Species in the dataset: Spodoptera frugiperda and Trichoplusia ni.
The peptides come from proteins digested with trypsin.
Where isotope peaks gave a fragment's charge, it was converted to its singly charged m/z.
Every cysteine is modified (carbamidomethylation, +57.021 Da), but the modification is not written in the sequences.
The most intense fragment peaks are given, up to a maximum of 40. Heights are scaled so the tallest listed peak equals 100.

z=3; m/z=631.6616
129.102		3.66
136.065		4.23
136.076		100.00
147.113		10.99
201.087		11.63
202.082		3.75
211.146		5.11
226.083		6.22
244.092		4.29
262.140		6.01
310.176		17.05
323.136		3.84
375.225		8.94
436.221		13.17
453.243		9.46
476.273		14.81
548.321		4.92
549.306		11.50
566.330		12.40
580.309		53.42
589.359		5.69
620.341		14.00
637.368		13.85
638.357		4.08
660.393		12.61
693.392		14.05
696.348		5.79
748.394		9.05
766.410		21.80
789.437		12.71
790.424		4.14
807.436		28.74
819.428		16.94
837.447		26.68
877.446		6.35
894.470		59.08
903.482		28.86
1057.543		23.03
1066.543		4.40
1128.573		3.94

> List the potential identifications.
1. WQQALSLYNEALTIDK (high)

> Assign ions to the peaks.
147.11	y1+ +K
262.14	y2+ +D
375.23	y3+ +I
476.27	y4+ +T
589.36	y5+ +L
660.39	y6+ +A
789.44	y7+ +E
903.48	y8+ +N
1066.54	y9+ +Y
129.10	y1-H2O+
696.35	b6-H2O+
136.08	imm. Y

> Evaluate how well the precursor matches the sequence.
Calculation gives m/z 631.6633, hence an error of -2.6 ppm.

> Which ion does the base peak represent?
m/z 136.076 is identified as imm. Y, representing the immonium ion of tyrosine.

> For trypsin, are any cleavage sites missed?
None present.